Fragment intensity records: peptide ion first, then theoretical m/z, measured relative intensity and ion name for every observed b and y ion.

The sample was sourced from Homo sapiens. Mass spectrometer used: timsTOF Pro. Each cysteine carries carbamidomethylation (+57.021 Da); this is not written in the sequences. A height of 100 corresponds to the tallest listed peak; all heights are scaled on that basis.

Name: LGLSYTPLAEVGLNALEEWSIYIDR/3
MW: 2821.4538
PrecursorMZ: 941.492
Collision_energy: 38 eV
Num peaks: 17
403.230 58 y3
534.292 13 b5
566.293 83 y4
635.340 78 b6
679.377 58 y5
766.409 38 y6
916.514 32 b9
952.489 57 y7
1045.556 33 b10
1081.531 100 y8
1201.646 57 b12
1210.574 35 y9
1314.730 33 b13
1323.658 94 y10
1428.773 26 b14
1499.810 51 b15
1508.738 16 y12

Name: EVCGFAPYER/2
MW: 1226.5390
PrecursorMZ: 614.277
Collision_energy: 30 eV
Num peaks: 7
304.162 24 y2
564.278 44 y4
593.239 10 b5
635.315 100 y5
782.383 50 y6
839.405 68 y7
999.435 76 y8

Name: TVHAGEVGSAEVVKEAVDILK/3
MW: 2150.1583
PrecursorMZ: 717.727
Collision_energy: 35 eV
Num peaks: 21
338.182 47 b3
373.281 72 y3
409.219 30 b4
458.279 100 y8++
657.387 54 y12++
658.413 66 y6
694.352 11 b7
751.373 49 b8
787.456 13 y7
838.405 23 b9
871.980 54 y17++
907.499 65 y18++
909.442 55 b10
915.551 75 y8
1014.619 47 y9
1137.553 47 b12
1236.622 58 b13
1242.730 57 y11
1313.767 11 y12
1400.800 25 y13
1493.759 23 b15

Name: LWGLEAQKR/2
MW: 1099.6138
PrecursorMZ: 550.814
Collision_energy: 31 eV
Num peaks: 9
300.171 48 b2
357.192 41 b3
431.272 23 y3
470.276 38 b4
502.310 19 y4
631.352 19 y5
744.436 22 y6
801.458 100 y7
987.537 9 y8